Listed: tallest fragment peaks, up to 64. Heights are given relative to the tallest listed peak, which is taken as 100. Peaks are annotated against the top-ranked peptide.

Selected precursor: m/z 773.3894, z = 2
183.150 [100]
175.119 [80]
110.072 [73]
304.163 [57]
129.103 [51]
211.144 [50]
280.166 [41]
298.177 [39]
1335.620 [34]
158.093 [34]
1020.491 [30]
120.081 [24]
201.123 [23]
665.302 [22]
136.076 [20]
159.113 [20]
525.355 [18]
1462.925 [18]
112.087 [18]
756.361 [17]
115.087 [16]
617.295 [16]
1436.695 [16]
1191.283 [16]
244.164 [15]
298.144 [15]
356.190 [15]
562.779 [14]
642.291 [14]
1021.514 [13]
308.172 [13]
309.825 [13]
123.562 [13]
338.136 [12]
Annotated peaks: imm. R-NH3 112.087, y1-NH3 158.093, y1 175.119, a2 183.150, internal LS 201.123, b2 211.144, b3-H2O 280.166, b3 298.177, internal NGAI 356.190, y6 665.302, y10 1020.491, y13 1335.620
Assignment: PLSVENGAIMSNASR
Conf.: 80%
Observed mass: 1544.764 Da

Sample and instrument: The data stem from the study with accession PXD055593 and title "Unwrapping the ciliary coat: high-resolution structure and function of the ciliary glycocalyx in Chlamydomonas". Sampled organism(s): Chlamydomonas reinhardtii. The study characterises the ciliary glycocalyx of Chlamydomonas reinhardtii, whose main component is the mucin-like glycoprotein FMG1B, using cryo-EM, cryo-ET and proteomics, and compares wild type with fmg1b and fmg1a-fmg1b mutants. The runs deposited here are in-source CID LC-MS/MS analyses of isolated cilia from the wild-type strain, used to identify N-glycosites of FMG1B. Digestion enzyme: trypsin. Instrument = Q Exactive HF; fragmentation = HCD.